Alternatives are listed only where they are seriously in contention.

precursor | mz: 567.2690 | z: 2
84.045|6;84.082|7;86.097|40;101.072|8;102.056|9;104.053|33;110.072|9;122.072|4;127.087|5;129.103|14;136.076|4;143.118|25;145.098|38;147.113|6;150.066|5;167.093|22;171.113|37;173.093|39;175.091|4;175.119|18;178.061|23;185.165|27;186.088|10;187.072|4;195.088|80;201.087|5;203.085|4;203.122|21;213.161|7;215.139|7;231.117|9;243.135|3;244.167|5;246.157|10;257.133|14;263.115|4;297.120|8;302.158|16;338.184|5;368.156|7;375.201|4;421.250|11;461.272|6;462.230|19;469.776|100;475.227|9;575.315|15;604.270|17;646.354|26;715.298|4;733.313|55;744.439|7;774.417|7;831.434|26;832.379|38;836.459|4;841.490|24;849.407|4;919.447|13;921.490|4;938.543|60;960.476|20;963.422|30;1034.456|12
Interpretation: VAMVEENGER (confidence 0.99)
Mods: none; Formula: C45H76N14O18S; Theoretical neutral mass: 1132.5183 Da; Matched intensity: 26%; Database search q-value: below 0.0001; Source protein: NudC domain-containing protein 3 (Nudcd3, Q8R1N4); Residues: 228-237; Neutral mass: 1132.523 Da; Stretches of unproven order: N7-E9
Fragment ions: 733.313: y6; 832.379: y7; 171.113: b2; 104.053: immonium M; 963.422: y8; 143.118: a2; 175.119: y1; 604.270: y5; 1034.456: y9; 475.227: y4; 102.056: immonium E; 84.045: immonium E-H2O; 715.298: y6-H2O

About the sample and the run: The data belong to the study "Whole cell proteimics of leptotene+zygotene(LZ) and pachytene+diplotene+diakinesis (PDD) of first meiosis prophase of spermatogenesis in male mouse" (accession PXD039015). The sample originates from Mus musculus. Protease used: trypsin. Instrument used: Q Exactive Plus. Fragmentation used: HCD.